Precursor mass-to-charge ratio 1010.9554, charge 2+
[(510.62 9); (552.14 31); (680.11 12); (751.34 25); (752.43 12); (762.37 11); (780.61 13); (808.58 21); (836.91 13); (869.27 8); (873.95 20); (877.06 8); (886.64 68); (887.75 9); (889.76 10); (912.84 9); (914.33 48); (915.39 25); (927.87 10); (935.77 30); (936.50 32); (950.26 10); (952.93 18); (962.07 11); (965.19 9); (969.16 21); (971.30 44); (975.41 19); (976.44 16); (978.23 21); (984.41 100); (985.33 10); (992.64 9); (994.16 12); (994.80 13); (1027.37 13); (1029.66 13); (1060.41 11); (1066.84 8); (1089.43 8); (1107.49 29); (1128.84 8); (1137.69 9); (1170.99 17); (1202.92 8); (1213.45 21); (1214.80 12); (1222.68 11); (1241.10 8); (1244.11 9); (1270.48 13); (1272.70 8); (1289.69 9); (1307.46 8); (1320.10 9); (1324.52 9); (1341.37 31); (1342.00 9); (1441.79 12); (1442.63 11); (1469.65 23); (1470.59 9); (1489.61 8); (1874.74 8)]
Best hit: GYTEEDIDALYAQFEEK, 0.99
Modified residues: none
Explained intensity: 32%
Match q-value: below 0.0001
From protein: Phosphonoacetaldehyde hydrolase (phnX, A0AAC9QWH4)
Protein's organism: Eubacterium limosum
Observed mass: 2019.896 Da
Residues whose order the peaks leave open: G1-E5, D6-I7, D8-A9, F14-E16
Ions assigned: y4 552.14, y5 680.11, y6 751.34, y6 iso1 752.43, y7 914.33, y7 iso1 915.39, b9 994.16, y8 1027.37, b10-H2O 1089.43, b10 1107.49, y10 1213.45, b11 1270.48, b12 1341.37, y12 1441.79, y12 iso1 1442.63, b13 1469.65, b13 iso1 1470.59, b16 1874.74

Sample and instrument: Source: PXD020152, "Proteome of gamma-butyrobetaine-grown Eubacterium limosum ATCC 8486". Organism: Eubacterium limosum. Experimental condition: strain: ATCC 8486; genome: CP019962.1; material: cells; treatment: gamma-butyrobetaine as growth substrate; dose: 50 mM; medium: defined anaerobic low salt medium. The enzyme used for digestion was trypsin. Source instrument: Orbitrap Fusion. Fragments were measured at unit resolution, so match them within 0.5 m/z.